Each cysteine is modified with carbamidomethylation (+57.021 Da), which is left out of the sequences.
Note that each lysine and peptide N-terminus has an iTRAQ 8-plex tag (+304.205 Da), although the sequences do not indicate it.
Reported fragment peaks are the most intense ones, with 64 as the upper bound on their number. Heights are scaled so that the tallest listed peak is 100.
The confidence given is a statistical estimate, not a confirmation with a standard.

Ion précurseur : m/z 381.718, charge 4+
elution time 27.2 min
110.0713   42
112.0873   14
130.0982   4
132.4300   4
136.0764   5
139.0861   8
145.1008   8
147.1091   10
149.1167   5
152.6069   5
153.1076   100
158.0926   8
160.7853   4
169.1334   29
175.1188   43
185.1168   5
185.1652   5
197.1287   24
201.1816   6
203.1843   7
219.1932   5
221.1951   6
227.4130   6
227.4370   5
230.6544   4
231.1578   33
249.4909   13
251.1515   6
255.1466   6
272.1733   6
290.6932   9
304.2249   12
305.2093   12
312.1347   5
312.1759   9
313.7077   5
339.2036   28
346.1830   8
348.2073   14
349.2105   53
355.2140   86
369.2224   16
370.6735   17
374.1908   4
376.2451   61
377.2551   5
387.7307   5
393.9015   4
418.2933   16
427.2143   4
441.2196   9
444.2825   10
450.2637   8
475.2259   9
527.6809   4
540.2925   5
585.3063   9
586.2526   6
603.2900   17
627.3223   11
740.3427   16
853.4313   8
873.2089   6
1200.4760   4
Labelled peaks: y1 (175.1188), y3 (346.1830), y4 (475.2259), y5 (603.2900), y6 (740.3427), y6^2 (370.6735), y7 (853.4313), y7^2 (427.2143), b1 (376.2451), y1-17 (158.0926), y5-17 (586.2526), imm H (110.0713), imm R-17 (112.0873)
Putative peptide: AVPVIHQEGNR
ID confidence: 0.99
Mods: only the fixed ones
Chemical formula: C59[13C]7H110N21[15N]O19
Bonds covered: 7 of 10
Taxon: Capra hircus
Order not shown by the fragments: V2-V4, G9-N10

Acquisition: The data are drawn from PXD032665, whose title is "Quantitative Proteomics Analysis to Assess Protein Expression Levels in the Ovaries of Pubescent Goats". The sample was sourced from Capra hircus. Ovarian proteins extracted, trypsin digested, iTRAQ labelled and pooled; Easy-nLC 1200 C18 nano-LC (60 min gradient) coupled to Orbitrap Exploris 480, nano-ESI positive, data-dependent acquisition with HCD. Experimental condition: strain: Anhui white goat; material: ovary; itraq mix: prepubertal and pubertal ovaries. Digestion: trypsin.